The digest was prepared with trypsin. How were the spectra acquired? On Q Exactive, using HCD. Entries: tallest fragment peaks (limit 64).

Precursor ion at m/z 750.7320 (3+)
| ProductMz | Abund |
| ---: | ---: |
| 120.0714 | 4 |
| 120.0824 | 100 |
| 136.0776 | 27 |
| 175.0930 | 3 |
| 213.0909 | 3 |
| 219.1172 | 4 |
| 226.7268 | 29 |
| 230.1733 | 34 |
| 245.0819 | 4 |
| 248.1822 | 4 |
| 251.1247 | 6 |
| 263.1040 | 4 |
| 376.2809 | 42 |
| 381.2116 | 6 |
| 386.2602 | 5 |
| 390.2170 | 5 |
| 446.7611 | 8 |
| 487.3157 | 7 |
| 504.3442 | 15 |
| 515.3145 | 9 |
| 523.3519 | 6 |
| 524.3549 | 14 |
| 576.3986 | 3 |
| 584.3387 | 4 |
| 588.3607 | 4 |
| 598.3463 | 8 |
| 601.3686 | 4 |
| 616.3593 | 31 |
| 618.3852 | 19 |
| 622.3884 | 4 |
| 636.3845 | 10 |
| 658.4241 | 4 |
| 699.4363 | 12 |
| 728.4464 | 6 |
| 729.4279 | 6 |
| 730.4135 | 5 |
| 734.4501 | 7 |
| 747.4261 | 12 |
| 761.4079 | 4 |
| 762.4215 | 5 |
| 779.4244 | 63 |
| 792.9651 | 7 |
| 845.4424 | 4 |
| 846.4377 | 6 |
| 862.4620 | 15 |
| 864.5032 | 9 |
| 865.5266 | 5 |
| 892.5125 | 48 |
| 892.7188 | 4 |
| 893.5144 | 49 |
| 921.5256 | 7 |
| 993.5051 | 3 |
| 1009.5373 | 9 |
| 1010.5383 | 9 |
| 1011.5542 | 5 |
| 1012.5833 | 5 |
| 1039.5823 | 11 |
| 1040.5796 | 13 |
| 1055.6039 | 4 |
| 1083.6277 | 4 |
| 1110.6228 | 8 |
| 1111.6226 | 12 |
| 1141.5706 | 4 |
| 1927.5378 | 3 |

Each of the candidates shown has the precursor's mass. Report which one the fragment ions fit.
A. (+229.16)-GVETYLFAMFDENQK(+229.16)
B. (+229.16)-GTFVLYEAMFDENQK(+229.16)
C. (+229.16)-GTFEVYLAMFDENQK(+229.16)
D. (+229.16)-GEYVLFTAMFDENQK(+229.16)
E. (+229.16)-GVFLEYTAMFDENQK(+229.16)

A, i.e. (+229.16)-GVETYLFAMFDENQK(+229.16). Count of matched b and y ions: 13 for A, 8 for B, 8 for C, 8 for D and 9 for E.

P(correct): 0.99
Peak identities:
| m/z | ion |
|---|---|
| 120.0824 | immonium F |
| 136.0776 | immonium Y |
| 219.1172 | internal FA |
| 230.1733 | tag ion |
| 245.0819 | internal DE |
| 263.1040 | internal FD |
| 376.2809 | y1 |
| 386.2602 | b2 |
| 487.3157 | a3 |
| 504.3442 | y2 |
| 515.3145 | b3 |
| 588.3607 | a4 |
| 598.3463 | b4-H2O |
| 601.3686 | y3-NH3 |
| 616.3593 | b4 |
| 618.3852 | y3 |
| 729.4279 | y4-H2O |
| 730.4135 | y4-NH3 |
| 747.4261 | y4 |
| 761.4079 | b5-H2O |
| 779.4244 | b5 |
| 845.4424 | y5-NH3 |
| 862.4620 | y5 |
| 892.5125 | b6 |
| 893.5144 | b6+i |
| 1009.5373 | y6 |
| 1010.5383 | y6+i |
| 1011.5542 | y6+2i |
| 1039.5823 | b7 |
| 1040.5796 | b7+i |
| 1110.6228 | b8 |